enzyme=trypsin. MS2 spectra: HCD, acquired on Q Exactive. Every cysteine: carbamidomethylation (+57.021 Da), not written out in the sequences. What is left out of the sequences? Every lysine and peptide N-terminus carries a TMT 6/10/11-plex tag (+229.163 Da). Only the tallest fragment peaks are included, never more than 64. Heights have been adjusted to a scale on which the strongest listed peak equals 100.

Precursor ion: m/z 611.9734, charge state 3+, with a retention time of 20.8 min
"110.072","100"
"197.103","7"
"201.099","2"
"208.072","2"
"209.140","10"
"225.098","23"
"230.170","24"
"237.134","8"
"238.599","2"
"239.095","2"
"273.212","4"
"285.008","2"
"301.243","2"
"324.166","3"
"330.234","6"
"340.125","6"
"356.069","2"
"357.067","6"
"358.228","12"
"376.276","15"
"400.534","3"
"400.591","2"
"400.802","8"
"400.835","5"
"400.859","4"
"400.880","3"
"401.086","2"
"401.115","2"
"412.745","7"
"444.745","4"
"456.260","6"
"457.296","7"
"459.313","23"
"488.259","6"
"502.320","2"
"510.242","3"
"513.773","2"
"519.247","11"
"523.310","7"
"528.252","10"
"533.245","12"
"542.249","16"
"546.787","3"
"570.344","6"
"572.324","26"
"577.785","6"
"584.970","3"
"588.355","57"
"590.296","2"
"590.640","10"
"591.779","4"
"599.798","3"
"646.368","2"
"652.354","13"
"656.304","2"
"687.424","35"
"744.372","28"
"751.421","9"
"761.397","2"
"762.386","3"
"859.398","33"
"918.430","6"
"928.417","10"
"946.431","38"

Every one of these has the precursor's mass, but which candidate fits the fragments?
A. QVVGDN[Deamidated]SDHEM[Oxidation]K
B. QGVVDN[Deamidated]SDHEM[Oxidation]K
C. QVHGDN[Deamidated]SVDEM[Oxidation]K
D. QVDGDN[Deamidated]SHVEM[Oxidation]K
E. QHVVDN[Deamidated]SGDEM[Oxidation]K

QVDGDN[Deamidated]SHVEM[Oxidation]K, labeled D. b and y ion matches: 7 for A, 6 for B, 7 for C, 15 for D and 6 for E.

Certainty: 99%
Interpreted peaks:
mz,ion
110.072,immonium H
197.103,internal SH-28
209.140,internal HV-28
225.098,internal SH
230.170,tag ion
237.134,internal HV
324.166,internal SHV
330.234,a1
340.125,internal N[Deamidated]SH
358.228,b1
376.276,y1
412.745,y5-64^2
444.745,y5^2
456.260,y6-64^2
457.296,b2
459.313,y2-64
488.259,y6^2
523.310,y2
533.245,b8-18^2
542.249,b8^2
572.324,b3
588.355,y3-64
590.640,p-64^3
591.779,b9^2
652.354,y3
656.304,b10^2
687.424,y4-64
744.372,b5
751.421,y4
859.398,b6
928.417,b7-18
946.431,b7